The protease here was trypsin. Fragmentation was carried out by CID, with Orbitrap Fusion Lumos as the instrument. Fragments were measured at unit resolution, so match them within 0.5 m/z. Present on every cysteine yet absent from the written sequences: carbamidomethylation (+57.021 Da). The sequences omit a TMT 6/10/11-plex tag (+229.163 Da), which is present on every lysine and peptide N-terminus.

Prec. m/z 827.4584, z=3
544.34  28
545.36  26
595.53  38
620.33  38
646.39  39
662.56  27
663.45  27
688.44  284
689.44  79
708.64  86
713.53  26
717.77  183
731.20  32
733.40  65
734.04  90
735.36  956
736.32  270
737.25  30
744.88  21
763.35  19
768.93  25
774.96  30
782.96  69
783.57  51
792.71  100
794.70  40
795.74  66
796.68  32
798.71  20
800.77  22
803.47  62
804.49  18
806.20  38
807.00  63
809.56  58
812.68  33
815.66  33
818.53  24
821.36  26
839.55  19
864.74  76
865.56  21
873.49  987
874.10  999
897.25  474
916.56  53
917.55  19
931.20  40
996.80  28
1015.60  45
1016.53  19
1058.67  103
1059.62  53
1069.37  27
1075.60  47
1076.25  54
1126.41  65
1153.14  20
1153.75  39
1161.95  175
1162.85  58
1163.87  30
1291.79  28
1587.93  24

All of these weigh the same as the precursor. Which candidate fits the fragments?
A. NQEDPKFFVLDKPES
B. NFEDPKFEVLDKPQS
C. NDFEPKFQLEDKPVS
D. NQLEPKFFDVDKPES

(B)

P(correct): 0.99
Peaks accounted for: 620.33 (b3), 646.39 (y9^2+), 688.44 (y4), 689.44 (y4 isotope), 717.77 (b12^3+), 733.40 (b8^2+), 735.36 (b4), 736.32 (b4 isotope), 782.96 (b9^2+), 792.71 (b14^3+), 803.47 (y5), 804.49 (y5 isotope), 873.49 (y11^2+), 897.25 (b11^2+), 916.56 (y6), 917.55 (y6 isotope), 931.20 (y12^2+), 1015.60 (y7), 1016.53 (y7 isotope), 1069.37 (y14^2+), 1075.60 (b12^2+), 1291.79 (y9)